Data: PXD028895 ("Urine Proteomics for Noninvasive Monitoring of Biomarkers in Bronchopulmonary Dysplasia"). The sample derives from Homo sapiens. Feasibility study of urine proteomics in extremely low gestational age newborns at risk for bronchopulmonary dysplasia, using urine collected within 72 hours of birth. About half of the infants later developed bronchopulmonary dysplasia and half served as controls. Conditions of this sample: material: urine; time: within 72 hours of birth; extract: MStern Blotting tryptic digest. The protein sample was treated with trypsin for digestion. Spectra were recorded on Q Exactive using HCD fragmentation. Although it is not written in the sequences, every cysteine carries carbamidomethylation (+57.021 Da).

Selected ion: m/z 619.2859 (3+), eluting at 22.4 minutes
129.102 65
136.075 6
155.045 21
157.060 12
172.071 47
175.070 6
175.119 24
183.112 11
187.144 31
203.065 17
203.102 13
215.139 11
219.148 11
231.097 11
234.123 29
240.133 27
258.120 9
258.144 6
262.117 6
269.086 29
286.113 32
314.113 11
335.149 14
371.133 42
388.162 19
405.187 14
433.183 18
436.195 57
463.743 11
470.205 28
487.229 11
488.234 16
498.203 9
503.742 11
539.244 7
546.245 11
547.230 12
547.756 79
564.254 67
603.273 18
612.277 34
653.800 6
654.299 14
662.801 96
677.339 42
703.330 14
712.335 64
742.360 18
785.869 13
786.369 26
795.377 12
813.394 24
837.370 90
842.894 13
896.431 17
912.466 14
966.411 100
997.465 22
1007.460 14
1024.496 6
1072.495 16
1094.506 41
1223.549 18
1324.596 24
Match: GNNFVTEKECLQTCR (prob. 99%)
Precursor mass error: +0.3 ppm
Cleavages seen: 13 of 14
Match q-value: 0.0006
Protein: Protein AMBP (AMBP, P02760)
Protein positions: 268-282
Organism: Homo sapiens
Precursor neutral mass: 1854.836 Da
Residues whose order the peaks leave open: G1-N2
Annotation: y1 = 175.12, y2 = 335.15, y3 = 436.20, y4 = 564.25, y5 = 677.34, y6 = 837.37, y7 = 966.41, y8 = 1094.51, y8²⁺ = 547.76, y9 = 1223.55, y9²⁺ = 612.28, y10 = 1324.60, y10²⁺ = 662.80, y11²⁺ = 712.34, y12²⁺ = 785.87, y13²⁺ = 842.89, b2 = 172.07, b3 = 286.11, b4 = 433.18, y4-H2O = 546.25, y4-NH3 = 547.23, y8-NH3²⁺ = 539.24, y9-H2O²⁺ = 603.27, y10-H2O²⁺ = 653.80, y11-H2O²⁺ = 703.33, b2-NH3 = 155.05, b3-NH3 = 269.09, a3 = 258.12, a4 = 405.19, internal TE-CO = 203.10, internal TE = 231.10, internal NF-CO = 234.12, internal EK-H2O = 240.13, internal EK = 258.14, internal NF = 262.12, internal TEKE = 488.23